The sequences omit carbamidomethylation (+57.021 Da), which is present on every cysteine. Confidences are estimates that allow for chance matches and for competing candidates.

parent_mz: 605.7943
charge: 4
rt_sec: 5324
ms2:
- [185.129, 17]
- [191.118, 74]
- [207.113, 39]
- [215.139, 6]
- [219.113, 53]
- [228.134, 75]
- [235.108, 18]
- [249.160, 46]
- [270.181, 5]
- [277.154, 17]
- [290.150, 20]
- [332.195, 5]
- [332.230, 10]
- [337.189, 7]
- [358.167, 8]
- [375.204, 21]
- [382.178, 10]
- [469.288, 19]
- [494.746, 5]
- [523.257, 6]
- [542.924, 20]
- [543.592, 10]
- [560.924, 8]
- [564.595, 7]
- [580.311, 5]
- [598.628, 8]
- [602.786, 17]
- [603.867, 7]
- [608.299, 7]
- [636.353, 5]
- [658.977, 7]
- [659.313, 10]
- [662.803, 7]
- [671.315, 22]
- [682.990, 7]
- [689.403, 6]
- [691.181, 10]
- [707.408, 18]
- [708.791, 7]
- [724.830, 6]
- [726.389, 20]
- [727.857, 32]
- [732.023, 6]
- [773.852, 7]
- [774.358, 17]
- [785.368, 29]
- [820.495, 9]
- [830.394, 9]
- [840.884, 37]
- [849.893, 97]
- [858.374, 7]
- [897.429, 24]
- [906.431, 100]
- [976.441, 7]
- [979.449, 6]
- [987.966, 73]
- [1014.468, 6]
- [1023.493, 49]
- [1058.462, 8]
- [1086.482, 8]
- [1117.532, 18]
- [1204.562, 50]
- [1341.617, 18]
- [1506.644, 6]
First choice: [Carbamyl]-LAFAYLEDLHSEFDEQHGKK
Confidence: 0.99
Modified residues: carbamylation on the N-terminus | Chemical formula: C109H158N28O35 | Monoisotopic mass: 2419.1444 Da | Error: +1.5 ppm | Organism: Homo sapiens | Order not fixed by the main ion series: L1-A2, F13-D14, E15-Q16, G18-K20
Fragment ions: 191.118 = internal AF-CO; 207.113 = internal AY-CO; 219.113 = internal AF; 228.134 = b2; 235.108 = internal AY; 249.160 = internal YL-CO; 277.154 = internal YL; 290.150 = internal AFA; 332.230 = y3; 375.204 = b3; 382.178 = internal FAY; 469.288 = y4; 494.746 = y8^2; 602.786 = y10^2; 658.977 = y16^3; 659.313 = y16^3 iso1; 662.803 = y11-NH3^2; 671.315 = y11^2; 726.389 = y6; 727.857 = y12^2; 785.368 = y13^2; 840.884 = y14-H2O^2; 849.893 = y14^2; 897.429 = y15-H2O^2; 906.431 = y15^2; 976.441 = b16^2; 979.449 = y16-NH3^2; 987.966 = y16^2; 1014.468 = y17-H2O^2; 1023.493 = y17^2; 1117.532 = y9; 1204.562 = y10; 1341.617 = y11

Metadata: Organism: Homo sapiens. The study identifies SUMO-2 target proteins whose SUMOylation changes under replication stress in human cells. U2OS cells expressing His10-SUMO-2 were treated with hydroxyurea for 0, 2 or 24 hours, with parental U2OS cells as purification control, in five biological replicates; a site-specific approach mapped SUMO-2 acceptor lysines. Experimental condition: strain: U2OS; treatment: hydroxyurea; time: 24 h; extract: His10-SUMO-2 conjugate purification (denaturing). Digestion of the proteins employed trypsin. How were the ions fragmented? By HCD.